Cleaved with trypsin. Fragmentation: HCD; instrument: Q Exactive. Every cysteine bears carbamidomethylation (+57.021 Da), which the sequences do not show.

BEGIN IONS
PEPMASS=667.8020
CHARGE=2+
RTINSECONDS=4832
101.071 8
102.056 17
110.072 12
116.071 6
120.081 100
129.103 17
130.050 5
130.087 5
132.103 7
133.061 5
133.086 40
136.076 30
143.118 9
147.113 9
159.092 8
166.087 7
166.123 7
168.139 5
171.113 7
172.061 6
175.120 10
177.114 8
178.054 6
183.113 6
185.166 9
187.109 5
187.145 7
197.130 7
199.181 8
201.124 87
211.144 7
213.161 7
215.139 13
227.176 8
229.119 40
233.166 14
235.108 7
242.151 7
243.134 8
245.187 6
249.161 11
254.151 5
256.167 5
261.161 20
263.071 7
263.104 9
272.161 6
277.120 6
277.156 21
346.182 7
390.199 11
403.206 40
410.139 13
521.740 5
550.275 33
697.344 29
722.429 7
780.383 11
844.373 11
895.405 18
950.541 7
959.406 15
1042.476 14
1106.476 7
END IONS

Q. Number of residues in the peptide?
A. Its length is 12 residues.

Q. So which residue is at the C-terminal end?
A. Arginine [R].

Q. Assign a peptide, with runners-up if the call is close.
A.
* DIFDM(+15.99)FFGGGGR | 99%

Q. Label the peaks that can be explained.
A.
- 120.081: imm F
- 175.120: y1
- 201.124: a2
- 229.119: b2
- 233.166: internal IF-CO
- 235.108: internal FD-CO
- 261.161: internal IF
- 263.071: internal DM(+15.99)
- 263.104: internal FD
- 346.182: y4
- 403.206: y5
- 410.139: internal FDM(+15.99)
- 550.275: y6
- 697.344: y7
- 780.383: y8-CH4SO
- 844.373: y8
- 895.405: y9-CH4SO
- 959.406: y9
- 1042.476: y10-CH4SO
- 1106.476: y10

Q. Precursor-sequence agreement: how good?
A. We calculate m/z 667.7953, so the error is +10.0 ppm.

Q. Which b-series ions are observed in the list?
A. b2.

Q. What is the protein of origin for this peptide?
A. DnaJ homolog subfamily A member 1 (DNAJA1, P31689), residues 86 to 97; number of other genes with the same peptide: 1.